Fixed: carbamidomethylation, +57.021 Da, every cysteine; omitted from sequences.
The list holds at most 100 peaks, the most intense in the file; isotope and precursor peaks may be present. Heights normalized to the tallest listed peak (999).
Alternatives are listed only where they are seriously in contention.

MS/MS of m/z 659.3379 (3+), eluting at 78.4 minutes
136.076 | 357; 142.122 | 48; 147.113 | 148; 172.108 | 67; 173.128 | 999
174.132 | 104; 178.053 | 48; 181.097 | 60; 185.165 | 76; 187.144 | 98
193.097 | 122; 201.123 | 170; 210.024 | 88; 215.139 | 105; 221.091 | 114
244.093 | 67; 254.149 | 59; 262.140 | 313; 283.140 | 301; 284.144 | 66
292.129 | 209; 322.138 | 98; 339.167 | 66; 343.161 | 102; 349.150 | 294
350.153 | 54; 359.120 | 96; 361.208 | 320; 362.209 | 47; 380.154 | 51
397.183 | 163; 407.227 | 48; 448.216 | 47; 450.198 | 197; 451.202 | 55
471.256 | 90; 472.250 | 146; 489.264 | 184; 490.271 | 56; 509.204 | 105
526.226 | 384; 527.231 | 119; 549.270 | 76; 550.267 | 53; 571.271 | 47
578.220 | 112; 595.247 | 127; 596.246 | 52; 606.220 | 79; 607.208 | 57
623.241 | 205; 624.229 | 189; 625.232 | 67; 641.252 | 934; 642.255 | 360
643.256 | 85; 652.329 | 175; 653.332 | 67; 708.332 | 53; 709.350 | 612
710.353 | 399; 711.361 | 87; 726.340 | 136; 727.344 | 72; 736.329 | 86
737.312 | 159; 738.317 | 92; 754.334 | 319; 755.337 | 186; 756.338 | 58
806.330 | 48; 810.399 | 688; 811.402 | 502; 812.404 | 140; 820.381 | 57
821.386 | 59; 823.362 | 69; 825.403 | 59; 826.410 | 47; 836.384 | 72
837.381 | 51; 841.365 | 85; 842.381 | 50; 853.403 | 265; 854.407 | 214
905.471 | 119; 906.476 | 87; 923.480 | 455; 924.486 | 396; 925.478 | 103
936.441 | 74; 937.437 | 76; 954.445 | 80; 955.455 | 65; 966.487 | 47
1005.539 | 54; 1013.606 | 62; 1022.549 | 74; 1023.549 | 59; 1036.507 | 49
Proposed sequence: SLPGQNEDLVLTGYQVDK (prob. 99%)
Modifications: none; Formula: C86H138N22O31; Calculated monoisotopic mass: 1974.9898 Da; Share of listed intensity explained: 74%; Bonds covered: 12 of 17; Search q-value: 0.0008; From protein: Cystatin-A (CSTA, P01040); Protein positions: 72-89; Organism: Homo sapiens; Precursor neutral mass: 1974.992 Da
Annotated peaks:
immonium Y: 136.08
y1: 147.11
a2: 173.13
a2 iso1: 174.13
internal LT-CO: 187.14
internal GY-CO: 193.10
b2: 201.12
internal LT: 215.14
internal GY: 221.09
internal NE: 244.09
y2: 262.14
internal PGQ: 283.14
internal PGQ iso1: 284.14
internal YQ: 292.13
internal TGY: 322.14
internal QVD: 343.16
internal GYQ: 349.15
internal GYQ iso1: 350.15
internal NED: 359.12
y3: 361.21
y3 iso1: 362.21
internal PGQN: 397.18
internal GYQV: 448.22
internal TGYQ: 450.20
internal TGYQ iso1: 451.20
y4-H2O: 471.26
y4: 489.26
y4 iso1: 490.27
internal PGQNE: 526.23
internal PGQNE iso1: 527.23
internal PGQNED: 641.25
internal PGQNED iso1: 642.26
internal PGQNED iso2: 643.26
y5: 652.33
y5 iso1: 653.33
b7-H2O: 708.33
y6: 709.35
y6 iso1: 710.35
y6 iso2: 711.36
b7: 726.34
b7 iso1: 727.34
y7: 810.40
y7 iso1: 811.40
y7 iso2: 812.40
b8-H2O: 823.36
b8: 841.37
y8-H2O: 905.47
y8-H2O iso1: 906.48
y8: 923.48
y8 iso1: 924.49
b9-H2O: 936.44
b9-H2O iso1: 937.44
b9: 954.45
b9 iso1: 955.46
y9: 1022.55
y9 iso1: 1023.55

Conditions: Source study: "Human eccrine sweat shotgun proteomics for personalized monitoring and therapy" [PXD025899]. Origin (species): Homo sapiens. Proteins were subjected to digestion with trypsin. Instrument: Q Exactive Plus; fragmentation: HCD.